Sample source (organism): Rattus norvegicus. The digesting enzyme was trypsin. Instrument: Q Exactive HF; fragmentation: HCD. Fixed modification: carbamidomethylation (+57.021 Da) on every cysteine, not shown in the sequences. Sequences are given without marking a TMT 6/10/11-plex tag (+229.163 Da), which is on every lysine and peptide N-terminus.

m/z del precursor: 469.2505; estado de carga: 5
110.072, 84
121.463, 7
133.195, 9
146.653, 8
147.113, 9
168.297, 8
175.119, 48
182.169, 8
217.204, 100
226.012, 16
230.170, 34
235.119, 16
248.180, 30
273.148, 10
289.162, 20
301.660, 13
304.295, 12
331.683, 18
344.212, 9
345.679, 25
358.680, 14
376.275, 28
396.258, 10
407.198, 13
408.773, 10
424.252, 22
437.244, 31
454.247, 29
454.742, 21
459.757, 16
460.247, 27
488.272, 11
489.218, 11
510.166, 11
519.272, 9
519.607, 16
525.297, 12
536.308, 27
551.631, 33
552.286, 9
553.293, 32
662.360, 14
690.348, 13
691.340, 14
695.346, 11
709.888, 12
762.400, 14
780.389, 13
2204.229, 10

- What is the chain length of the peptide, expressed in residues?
  It has 13 residues.

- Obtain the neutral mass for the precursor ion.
  Neutral mass: 2341.216 Da; formula: (m/z − 1.00728) × 5.

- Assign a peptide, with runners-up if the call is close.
  1. GHEHPHCDKHLCK (99%)

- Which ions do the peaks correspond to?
  110.072 → Imm-H
230.170 → cleaved tag
551.631 → y9³⁺
553.293 → b3
376.275 → y1
536.308 → y2
345.679 → b4²⁺
424.252 → b2
519.607 → b9³⁺
662.360 → a4
690.348 → b4
525.297 → a3
709.888 → y7²⁺
396.258 → a2
519.272 → y8³⁺